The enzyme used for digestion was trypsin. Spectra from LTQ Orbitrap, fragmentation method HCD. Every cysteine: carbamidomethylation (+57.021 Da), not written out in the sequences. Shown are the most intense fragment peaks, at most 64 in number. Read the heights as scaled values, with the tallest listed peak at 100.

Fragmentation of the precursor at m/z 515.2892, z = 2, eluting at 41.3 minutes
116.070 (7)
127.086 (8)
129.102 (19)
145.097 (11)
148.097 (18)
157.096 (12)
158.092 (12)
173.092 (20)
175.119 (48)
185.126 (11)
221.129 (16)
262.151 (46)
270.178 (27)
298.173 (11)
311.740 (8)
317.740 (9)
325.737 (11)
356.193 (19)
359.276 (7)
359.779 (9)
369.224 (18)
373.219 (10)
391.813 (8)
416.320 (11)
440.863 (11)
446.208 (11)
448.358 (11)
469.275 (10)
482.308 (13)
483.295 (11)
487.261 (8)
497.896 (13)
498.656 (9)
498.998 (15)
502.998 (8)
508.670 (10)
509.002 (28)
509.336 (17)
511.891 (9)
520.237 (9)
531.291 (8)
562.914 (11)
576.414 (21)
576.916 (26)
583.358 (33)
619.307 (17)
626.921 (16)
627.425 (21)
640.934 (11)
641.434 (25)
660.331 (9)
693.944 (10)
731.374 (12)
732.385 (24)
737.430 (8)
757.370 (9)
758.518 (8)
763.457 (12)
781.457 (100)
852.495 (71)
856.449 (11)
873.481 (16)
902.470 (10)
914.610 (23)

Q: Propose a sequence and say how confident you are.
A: [Dimethyl]-QQAADLISR
Confidence in the match: 90%

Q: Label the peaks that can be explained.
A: 129.102 = a1, 157.096 = b1, 158.092 = y1-NH3, 175.119 = y1, 262.151 = y2, 356.193 = b3, 856.449 = y8-NH3, 873.481 = y8

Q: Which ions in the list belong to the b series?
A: b1 and b3.